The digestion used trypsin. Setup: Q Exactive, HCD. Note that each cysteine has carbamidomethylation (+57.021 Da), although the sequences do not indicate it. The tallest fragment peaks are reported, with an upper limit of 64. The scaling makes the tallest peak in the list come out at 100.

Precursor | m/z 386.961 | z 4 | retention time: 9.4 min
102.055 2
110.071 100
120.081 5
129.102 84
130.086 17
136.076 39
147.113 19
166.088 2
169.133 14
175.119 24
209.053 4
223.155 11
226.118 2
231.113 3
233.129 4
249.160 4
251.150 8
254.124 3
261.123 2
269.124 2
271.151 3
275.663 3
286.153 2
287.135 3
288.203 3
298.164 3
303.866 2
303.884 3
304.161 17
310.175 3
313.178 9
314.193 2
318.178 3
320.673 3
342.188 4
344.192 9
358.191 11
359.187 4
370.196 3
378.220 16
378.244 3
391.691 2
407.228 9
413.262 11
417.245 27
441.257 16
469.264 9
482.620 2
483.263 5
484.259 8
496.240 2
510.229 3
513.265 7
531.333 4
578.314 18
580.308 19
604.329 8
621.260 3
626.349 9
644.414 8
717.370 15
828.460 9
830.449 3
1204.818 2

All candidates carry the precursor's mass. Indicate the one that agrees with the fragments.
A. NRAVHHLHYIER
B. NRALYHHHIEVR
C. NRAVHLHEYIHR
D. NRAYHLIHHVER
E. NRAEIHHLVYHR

Choose A, NRAVHHLHYIER. How many b and y ions match? 15 for A, 3 for B, 9 for C, 4 for D and 3 for E.

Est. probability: 99%
Explained peaks: 102.055 = imm E; 110.071 = imm H; 136.076 = imm Y; 175.119 = y1+; 223.155 = internal-HL-CO; 251.150 = internal-HL; 254.124 = b2-NH3+; 271.151 = b2+; 286.153 = y2-H2O+; 287.135 = y2-NH3+; 304.161 = y2+; 314.193 = a3+; 342.188 = b3+; 358.191 = b6++; 359.187 = y5++; 413.262 = a4+; 417.245 = y3+; 441.257 = b4+; 483.263 = b8++; 484.259 = y7++; 578.314 = b5+; 580.308 = y4+; 717.370 = y5+; 828.460 = b7+; 830.449 = y6+